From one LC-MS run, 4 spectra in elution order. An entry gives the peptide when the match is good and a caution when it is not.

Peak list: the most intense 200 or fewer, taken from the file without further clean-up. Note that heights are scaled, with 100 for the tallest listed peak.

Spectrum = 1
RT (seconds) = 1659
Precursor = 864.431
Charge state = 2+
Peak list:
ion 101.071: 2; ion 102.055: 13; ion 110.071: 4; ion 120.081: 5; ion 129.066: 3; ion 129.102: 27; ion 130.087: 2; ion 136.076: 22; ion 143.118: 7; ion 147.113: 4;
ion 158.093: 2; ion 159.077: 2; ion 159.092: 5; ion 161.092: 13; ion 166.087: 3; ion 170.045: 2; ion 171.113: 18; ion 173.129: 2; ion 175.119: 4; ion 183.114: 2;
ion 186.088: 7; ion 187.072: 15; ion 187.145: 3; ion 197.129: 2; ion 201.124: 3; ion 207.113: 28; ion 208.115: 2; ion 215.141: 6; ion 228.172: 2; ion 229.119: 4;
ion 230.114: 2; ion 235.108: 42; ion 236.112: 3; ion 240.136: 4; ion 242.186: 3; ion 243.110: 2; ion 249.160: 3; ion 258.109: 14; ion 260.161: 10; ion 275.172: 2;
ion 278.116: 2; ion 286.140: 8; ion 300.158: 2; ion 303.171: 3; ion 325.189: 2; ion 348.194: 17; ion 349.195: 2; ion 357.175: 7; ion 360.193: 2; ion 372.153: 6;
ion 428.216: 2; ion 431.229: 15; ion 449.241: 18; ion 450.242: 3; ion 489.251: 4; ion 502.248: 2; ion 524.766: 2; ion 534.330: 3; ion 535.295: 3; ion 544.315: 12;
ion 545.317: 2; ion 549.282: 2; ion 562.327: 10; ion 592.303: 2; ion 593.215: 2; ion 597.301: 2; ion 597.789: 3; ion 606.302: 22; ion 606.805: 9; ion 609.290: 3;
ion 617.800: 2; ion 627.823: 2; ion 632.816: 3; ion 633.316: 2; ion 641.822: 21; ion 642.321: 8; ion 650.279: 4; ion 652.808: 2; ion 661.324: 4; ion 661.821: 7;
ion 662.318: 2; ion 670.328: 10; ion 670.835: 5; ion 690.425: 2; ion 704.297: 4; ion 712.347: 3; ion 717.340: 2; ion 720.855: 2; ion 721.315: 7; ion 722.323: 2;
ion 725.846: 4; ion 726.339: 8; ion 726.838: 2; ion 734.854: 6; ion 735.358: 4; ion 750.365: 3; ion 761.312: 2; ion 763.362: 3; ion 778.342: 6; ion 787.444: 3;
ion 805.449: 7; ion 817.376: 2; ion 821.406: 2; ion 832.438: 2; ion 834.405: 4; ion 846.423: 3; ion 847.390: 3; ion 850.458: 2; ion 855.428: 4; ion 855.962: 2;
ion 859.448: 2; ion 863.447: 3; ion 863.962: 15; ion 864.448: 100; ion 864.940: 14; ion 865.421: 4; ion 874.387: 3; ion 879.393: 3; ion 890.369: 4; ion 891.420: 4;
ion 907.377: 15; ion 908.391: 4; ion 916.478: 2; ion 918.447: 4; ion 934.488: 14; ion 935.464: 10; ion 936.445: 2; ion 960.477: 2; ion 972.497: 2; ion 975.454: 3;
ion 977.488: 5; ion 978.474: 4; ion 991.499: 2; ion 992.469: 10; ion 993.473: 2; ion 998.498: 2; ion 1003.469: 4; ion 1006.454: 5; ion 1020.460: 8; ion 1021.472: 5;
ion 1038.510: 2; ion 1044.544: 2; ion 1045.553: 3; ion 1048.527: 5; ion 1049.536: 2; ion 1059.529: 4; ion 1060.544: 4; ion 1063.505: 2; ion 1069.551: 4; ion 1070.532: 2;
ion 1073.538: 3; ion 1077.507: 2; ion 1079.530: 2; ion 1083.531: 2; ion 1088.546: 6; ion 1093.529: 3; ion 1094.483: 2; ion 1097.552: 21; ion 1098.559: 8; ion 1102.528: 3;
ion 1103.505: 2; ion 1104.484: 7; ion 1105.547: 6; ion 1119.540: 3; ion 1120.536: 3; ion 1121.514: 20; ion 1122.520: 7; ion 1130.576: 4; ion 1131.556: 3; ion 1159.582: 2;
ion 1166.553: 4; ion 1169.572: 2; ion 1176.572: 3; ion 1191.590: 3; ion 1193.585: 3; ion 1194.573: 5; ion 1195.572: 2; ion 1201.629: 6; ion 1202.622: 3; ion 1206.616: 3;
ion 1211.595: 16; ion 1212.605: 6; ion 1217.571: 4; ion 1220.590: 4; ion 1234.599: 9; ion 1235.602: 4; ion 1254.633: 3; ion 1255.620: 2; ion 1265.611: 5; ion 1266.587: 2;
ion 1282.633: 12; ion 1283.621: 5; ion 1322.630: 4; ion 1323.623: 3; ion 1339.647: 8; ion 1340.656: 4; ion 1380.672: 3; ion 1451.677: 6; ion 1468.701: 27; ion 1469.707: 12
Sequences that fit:
- AYITLKDEYNAGEVAA (99%)
Mods: none
Measured neutral mass: 1726.847 Da
Peak identities: [(101.07, "int. AG-CO"), (102.06, "imm(E)"), (129.07, "int. AG"), (136.08, "imm(Y)"), (143.12, "int. VA-CO"), (158.09, "int. NA-CO"), (159.08, "int. GE-CO"), (161.09, "y2"), (171.11, "int. VA"), (186.09, "int. NA"), (187.07, "int. GE"), (187.15, "int. IT-CO"), (197.13, "int. IT-H2O"), (201.12, "int. EV-CO"), (207.11, "a2"), (208.12, "a2 M+1"), (215.14, "int. IT"), (229.12, "int. EV"), (235.11, "b2"), (236.11, "b2 M+1"), (242.19, "int. LK"), (243.11, "int. NAG"), (258.11, "int. AGE"), (260.16, "y3"), (278.12, "int. YN"), (286.14, "int. GEV"), (300.16, "int. EVA"), (348.19, "b3"), (349.20, "b3 M+1"), (357.18, "int. AGEV"), (372.15, "int. NAGE"), (428.22, "y5-H2O"), (431.23, "b4-H2O"), (449.24, "b4"), (450.24, "b4 M+1"), (534.33, "a5"), (544.32, "b5-H2O"), (545.32, "b5-H2O M+1"), (549.28, "b9^2+"), (562.33, "b5"), (597.30, "b10-H2O^2+"), (597.79, "b10-NH3^2+"), (606.30, "b10^2+"), (606.81, "b10^2+ M+1"), (632.82, "b11-H2O^2+"), (633.32, "b11-H2O^2+ M+1"), (641.82, "b11^2+"), (642.32, "b11^2+ M+1"), (661.32, "b12-H2O^2+"), (661.82, "b12-NH3^2+"), (662.32, "b12-NH3^2+ M+1"), (670.33, "b12^2+"), (670.84, "b12^2+ M+1"), (690.43, "b6"), (725.85, "b13-H2O^2+"), (726.34, "b13-NH3^2+"), (726.84, "b13-NH3^2+ M+1"), (734.85, "b13^2+"), (735.36, "b13^2+ M+1"), (787.44, "b7-H2O"), (805.45, "b7"), (855.43, "precursor-H2O^2+"), (916.48, "b8-H2O"), (934.49, "b8"), (1079.53, "b9-H2O"), (1097.55, "b9"), (1098.56, "b9 M+1"), (1166.55, "y11"), (1193.59, "b10-H2O"), (1194.57, "b10-NH3"), (1195.57, "b10-NH3 M+1"), (1211.60, "b10"), (1212.61, "b10 M+1"), (1254.63, "a11"), (1265.61, "b11-NH3"), (1282.63, "b11"), (1322.63, "b12-NH3"), (1323.62, "b12-NH3 M+1"), (1339.65, "b12"), (1340.66, "b12 M+1"), (1380.67, "y13"), (1451.68, "b13-NH3"), (1468.70, "b13"), (1469.71, "b13 M+1")]

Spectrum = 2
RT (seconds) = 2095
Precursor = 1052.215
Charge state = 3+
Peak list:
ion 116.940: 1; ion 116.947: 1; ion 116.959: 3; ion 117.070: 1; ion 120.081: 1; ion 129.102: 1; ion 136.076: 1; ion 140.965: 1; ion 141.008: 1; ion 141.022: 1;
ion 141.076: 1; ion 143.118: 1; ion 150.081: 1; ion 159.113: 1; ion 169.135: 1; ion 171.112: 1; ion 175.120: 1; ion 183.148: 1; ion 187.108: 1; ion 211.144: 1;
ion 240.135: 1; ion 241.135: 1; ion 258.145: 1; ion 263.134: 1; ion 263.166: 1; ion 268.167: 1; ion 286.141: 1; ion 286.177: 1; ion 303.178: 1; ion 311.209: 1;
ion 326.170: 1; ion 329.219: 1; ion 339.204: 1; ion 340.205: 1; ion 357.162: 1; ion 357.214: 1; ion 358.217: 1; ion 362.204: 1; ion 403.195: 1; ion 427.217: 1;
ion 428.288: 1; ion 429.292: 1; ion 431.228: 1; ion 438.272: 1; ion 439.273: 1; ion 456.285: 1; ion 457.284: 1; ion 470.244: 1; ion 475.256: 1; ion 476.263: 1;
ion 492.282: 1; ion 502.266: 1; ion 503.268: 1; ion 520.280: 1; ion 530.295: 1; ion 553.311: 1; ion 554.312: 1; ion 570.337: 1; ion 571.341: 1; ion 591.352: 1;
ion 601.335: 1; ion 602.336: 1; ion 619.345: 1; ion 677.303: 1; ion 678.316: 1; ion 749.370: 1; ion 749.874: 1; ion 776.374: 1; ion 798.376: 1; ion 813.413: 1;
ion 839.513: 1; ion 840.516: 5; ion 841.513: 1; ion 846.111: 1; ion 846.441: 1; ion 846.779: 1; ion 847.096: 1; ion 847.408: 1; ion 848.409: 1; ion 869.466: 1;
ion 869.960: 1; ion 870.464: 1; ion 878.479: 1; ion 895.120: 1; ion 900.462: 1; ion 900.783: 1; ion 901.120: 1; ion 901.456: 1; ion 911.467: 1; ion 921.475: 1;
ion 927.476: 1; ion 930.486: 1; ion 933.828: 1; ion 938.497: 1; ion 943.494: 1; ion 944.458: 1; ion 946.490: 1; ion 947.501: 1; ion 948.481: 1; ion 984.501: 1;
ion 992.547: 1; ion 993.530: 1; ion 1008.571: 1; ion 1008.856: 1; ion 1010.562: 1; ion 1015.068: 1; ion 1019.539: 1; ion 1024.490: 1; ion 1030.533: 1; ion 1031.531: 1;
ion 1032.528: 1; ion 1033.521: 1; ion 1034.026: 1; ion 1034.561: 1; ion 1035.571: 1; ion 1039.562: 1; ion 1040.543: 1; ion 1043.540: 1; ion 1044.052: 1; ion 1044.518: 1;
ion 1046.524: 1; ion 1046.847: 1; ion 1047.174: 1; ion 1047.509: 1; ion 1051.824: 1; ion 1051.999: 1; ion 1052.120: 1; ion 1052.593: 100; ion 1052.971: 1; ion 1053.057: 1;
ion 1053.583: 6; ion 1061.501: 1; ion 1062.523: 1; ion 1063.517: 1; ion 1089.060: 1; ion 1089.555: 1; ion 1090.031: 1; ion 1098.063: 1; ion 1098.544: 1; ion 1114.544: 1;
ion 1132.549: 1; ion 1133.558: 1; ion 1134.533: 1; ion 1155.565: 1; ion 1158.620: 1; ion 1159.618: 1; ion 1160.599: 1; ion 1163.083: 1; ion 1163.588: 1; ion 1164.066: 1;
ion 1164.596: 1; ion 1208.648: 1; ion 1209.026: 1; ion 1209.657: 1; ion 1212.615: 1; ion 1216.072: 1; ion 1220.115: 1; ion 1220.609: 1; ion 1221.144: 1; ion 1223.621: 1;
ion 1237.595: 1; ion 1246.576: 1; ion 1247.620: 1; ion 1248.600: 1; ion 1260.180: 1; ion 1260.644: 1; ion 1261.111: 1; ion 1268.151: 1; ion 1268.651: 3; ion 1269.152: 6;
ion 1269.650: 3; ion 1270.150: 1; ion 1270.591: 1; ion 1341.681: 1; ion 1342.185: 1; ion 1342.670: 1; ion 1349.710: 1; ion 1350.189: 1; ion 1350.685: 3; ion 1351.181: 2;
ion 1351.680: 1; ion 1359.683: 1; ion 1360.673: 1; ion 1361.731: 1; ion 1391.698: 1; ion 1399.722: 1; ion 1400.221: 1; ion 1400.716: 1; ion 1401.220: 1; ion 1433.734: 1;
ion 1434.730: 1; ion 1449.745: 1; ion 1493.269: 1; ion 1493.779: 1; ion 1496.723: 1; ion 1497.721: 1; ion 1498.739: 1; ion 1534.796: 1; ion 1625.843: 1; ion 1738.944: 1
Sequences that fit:
- VASVVYPLMQ[Deamidated]VNDIKHLNADVAVGGMEQR (70%)
- VASVVYPLMQVN[Deamidated]DIKHLNADVAVGGMEQR (25%)
Too few site-determining ions to place the modification firmly.
Measured neutral mass: 3153.623 Da
Peak identities (top candidate): [(136.08, "imm(Y)"), (143.12, "a2"), (171.11, "b2"), (175.12, "y1"), (240.14, "b3-H2O"), (258.15, "b3"), (268.17, "int. SVV-H2O"), (286.14, "int. ADV"), (286.18, "int. SVV"), (303.18, "y2"), (329.22, "a4"), (339.20, "b4-H2O"), (340.21, "b4-H2O M+1"), (357.21, "b4"), (358.22, "b4 M+1"), (428.29, "a5"), (429.29, "a5 M+1"), (438.27, "b5-H2O"), (439.27, "b5-H2O M+1"), (456.29, "b5"), (457.28, "b5 M+1"), (591.35, "a6"), (601.34, "b6-H2O"), (602.34, "b6-H2O M+1"), (619.35, "b6"), (677.30, "y6"), (776.37, "y7"), (847.41, "y8"), (848.41, "y8 M+1"), (869.47, "y16^2+"), (946.49, "y9"), (947.50, "y9 M+1"), (1033.52, "y19^2+"), (1034.03, "y19^2+ M+1"), (1046.52, "precursor-NH3^3+"), (1061.50, "y10"), (1089.06, "y20-H2O^2+"), (1089.56, "b10"), (1098.06, "y20^2+"), (1114.54, "y11-H2O"), (1132.55, "y11"), (1133.56, "y11 M+1"), (1163.59, "y21^2+"), (1220.12, "y22^2+"), (1220.61, "y22^2+ M+1"), (1246.58, "y12"), (1268.15, "b24^2+"), (1268.65, "y23^2+"), (1269.15, "y23^2+ M+1"), (1269.65, "y23^2+ M+2"), (1270.15, "y23^2+ M+3"), (1341.68, "y13-H2O"), (1350.19, "y24^2+"), (1350.69, "y24^2+ M+1"), (1351.18, "y24^2+ M+2"), (1351.68, "y24^2+ M+3"), (1359.68, "y13"), (1399.72, "y25^2+"), (1400.22, "y25^2+ M+1"), (1400.72, "y25^2+ M+2"), (1401.22, "y25^2+ M+3"), (1496.72, "y14"), (1497.72, "y14 M+1")]

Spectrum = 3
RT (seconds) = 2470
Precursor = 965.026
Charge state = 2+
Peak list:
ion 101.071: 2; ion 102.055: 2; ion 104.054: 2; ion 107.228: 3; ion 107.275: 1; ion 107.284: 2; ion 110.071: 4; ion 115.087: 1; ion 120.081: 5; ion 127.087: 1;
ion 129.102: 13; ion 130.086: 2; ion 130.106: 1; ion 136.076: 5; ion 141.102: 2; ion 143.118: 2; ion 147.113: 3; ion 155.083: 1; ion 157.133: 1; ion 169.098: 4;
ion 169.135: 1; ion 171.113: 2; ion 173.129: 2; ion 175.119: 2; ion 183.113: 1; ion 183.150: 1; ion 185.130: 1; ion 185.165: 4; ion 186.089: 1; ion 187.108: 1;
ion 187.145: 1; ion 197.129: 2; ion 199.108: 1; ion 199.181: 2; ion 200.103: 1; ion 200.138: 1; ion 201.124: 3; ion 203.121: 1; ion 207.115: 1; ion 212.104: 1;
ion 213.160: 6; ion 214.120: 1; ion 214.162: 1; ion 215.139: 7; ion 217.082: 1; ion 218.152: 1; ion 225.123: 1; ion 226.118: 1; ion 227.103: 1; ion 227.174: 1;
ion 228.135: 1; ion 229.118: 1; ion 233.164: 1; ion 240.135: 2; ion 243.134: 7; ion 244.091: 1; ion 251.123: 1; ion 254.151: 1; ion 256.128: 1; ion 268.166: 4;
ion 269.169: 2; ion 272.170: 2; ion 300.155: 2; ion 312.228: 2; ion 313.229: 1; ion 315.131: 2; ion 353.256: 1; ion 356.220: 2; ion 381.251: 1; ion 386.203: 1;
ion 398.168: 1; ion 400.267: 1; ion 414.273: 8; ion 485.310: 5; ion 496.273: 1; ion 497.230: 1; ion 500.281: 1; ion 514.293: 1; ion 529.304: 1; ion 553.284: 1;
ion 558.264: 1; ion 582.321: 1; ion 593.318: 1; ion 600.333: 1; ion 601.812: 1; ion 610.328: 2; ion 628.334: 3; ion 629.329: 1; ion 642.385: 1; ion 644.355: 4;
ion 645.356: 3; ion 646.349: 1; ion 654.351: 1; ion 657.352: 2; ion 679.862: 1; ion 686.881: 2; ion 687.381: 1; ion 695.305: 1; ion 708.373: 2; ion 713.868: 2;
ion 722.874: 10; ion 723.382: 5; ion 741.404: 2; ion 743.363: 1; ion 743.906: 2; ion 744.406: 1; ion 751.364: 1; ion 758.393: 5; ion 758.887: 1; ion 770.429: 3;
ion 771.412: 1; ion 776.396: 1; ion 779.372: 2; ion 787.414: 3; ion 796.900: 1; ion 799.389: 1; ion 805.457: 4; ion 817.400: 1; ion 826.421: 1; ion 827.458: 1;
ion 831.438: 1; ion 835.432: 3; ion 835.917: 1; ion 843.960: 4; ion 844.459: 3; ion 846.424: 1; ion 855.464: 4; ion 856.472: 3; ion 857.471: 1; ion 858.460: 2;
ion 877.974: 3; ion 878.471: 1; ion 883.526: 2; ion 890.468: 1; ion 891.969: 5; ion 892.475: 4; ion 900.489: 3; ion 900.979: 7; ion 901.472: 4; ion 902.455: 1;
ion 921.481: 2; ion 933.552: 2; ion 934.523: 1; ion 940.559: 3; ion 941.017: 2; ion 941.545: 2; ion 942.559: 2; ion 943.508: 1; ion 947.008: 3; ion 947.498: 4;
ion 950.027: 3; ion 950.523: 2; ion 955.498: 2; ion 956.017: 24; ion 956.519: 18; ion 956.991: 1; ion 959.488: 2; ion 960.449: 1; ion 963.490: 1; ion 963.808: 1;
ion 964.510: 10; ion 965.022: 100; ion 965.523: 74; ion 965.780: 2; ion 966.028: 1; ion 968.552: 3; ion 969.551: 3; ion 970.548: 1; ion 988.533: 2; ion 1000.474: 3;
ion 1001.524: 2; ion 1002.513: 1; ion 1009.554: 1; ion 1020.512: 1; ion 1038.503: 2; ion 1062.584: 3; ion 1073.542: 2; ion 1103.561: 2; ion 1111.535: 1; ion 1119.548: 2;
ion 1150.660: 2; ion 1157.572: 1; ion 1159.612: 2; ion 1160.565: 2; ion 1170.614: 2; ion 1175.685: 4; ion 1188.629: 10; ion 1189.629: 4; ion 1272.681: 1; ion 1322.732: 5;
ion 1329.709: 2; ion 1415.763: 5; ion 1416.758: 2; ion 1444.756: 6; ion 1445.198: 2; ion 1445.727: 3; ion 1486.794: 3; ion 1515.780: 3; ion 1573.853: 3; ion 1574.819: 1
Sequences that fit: unassigned
Measured neutral mass: 1928.037 Da

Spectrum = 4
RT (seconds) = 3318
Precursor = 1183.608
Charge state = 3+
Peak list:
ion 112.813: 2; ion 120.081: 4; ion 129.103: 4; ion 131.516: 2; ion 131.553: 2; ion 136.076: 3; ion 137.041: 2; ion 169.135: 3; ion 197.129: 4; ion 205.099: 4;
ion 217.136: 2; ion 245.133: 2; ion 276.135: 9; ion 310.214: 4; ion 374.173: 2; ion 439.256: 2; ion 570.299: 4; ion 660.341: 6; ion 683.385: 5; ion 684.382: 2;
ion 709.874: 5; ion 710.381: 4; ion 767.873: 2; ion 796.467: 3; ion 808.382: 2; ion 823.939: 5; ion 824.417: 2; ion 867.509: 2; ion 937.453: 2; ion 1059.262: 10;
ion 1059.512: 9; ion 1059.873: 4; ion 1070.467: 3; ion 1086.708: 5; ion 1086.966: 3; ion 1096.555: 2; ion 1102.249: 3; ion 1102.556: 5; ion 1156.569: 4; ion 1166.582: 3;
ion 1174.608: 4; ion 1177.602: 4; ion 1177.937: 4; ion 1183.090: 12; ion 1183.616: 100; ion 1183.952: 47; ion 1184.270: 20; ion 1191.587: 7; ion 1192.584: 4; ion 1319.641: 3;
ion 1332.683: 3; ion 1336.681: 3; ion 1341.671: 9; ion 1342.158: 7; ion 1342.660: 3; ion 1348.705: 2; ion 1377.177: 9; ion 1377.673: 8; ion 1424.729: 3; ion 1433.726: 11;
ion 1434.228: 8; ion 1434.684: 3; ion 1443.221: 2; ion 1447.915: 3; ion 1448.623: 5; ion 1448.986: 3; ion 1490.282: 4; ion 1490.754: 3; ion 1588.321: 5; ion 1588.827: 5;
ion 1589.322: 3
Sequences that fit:
- LMEPVILAGEALSNIDVDIDVKGGGIVSQMDATR plus a sodium ion in place of a proton (+21.982 Da), site not determined (40%)
Measured neutral mass: 3547.802 Da
Peak identities: [(169.14, "int. PV-CO"), (197.13, "int. PV"), (217.14, "a2"), (245.13, "b2"), (310.21, "int. PVI"), (374.17, "b3"), (439.26, "int. EPVI"), (570.30, "b5"), (660.34, "y13^2+"), (683.39, "b6"), (709.87, "y14^2+"), (710.38, "y14^2+ M+1"), (796.47, "b7"), (808.38, "y7"), (823.94, "y16^2+"), (867.51, "b8"), (1059.51, "y10-H2O"), (1156.57, "y22^2+"), (1177.60, "precursor-H2O^3+"), (1177.94, "precursor-H2O^3+ M+1"), (1183.62, "precursor^3+"), (1183.95, "precursor^3+ M+1"), (1191.59, "y12"), (1192.58, "y12 M+1"), (1332.68, "y26-H2O^2+"), (1341.67, "y26^2+"), (1377.18, "y27^2+"), (1377.67, "y27^2+ M+1"), (1424.73, "y28-H2O^2+"), (1433.73, "y28^2+"), (1434.23, "y28^2+ M+1"), (1490.28, "y29^2+"), (1588.32, "y31^2+"), (1588.83, "y31^2+ M+1"), (1589.32, "y31^2+ M+2")]

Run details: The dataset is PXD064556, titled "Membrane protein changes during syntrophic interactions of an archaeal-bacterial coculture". Species listed for the study: Nitratidesulfovibrio vulgaris str. Hildenborough and Methanococcus maripaludis S2. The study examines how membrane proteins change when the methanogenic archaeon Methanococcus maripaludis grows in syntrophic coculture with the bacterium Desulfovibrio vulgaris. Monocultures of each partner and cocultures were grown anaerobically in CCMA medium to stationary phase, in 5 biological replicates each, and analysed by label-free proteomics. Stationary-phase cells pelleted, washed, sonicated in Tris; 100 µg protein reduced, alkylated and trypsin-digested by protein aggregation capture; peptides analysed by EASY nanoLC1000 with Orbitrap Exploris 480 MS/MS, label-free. Conditions of this sample: treatment: monoculture; material: whole cells; medium: CCMA medium, anaerobic, 37 °C; time: stationary phase. The digest was prepared with trypsin. Instrument: Orbitrap Exploris 480; fragmentation: HCD.